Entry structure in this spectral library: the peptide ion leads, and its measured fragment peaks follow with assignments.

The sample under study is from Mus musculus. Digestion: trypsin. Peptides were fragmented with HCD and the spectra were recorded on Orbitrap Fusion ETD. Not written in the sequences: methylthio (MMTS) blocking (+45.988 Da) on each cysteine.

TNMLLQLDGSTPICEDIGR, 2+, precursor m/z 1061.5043
120.080=51
129.102=32
136.075=42
169.132=22
173.568=61
173.587=79
175.118=38 y(1)
201.123=32 int LD-CO
215.138=22
216.097=89 b(2)
229.118=31 int LD
320.123=26
345.223=44 y(3)
347.138=77 b(3)
460.227=38 b(4)
573.307=22 b(5)
738.296=22 y(6)
779.381=26
896.443=26
948.433=99 y(8)
988.557=25
1028.540=31
1044.526=28
1049.479=35 y(9)
1053.055=24
1053.535=25
1172.603=35
1193.532=100 y(11)
1236.614=25
1262.646=29
1308.558=95 y(12)
1378.664=22
1421.639=82 y(13)
1436.743=24
1461.749=22
1462.769=47
1532.669=32 y(14)-NH3
1549.708=46 y(14)
1662.786=23 b(15)
1663.786=27 b(15) M+1
Conf.: 0.99

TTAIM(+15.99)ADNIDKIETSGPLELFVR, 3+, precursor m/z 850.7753
120.080=40 immonium F
129.102=54
130.086=24
136.075=28
147.112=19
157.097=15
173.567=43
173.586=69
175.119=29 y(1)
185.092=56 b(2)-H2O
203.102=20 b(2)
227.175=16
256.130=73 b(3)-H2O
274.140=31 b(3)
313.153=18
534.344=33 y(4)
663.384=27 y(5)
737.367=17
776.472=16 y(6)
873.523=66 y(7)
928.524=30
930.546=65 y(8)
1003.584=19
1009.035=24 y(18)²⁺
1009.534=35 y(18)²⁺ M+1
1017.580=75 y(9)
1031.532=18
1050.561=23 y(19)-CH4SO²⁺
1051.563=25
1082.557=24 y(19)²⁺
1083.561=47
1118.626=85 y(10)
1143.109=15
1174.625=22 y(21)²⁺
1189.654=16
1230.638=15 y(11)-NH3
1247.674=100 y(11)
1257.534=79
1360.755=28 y(12)
1376.710=25
Conf.: 0.99

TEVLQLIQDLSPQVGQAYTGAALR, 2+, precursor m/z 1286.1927
138.055=9
173.581=60
175.118=11 y(1)
204.086=9
231.097=15 b(2)
242.149=15 int LQ
330.165=27 b(3)
341.217=9 int VLQ
355.234=10 int LQL
443.250=11 b(4)
470.260=8 int EVLQ
487.298=10 y(5)
553.297=9 b(5)-H2O
571.306=13 b(5)
588.346=9 y(6)
666.377=13 b(6)-H2O
667.374=14 b(6)-NH3
684.387=26 b(6)
751.404=11 y(7)
797.473=9 b(7)
822.439=9 y(8)
827.437=8
932.487=8 y(9)-H2O
1007.526=33 y(10)
1008.525=36 y(10) M+1
1106.588=9 y(11)
1269.629=11
1331.705=72 y(13)
1332.708=100 y(13) M+1
1418.735=28 y(14)
1419.739=47 y(14) M+1
1531.826=10 y(15)
1532.816=18 y(15) M+1
1605.818=11
1646.838=11 y(16)
1647.856=21
1774.913=9 y(17)
1775.912=27
1888.998=15
1889.961=10
Conf.: 0.99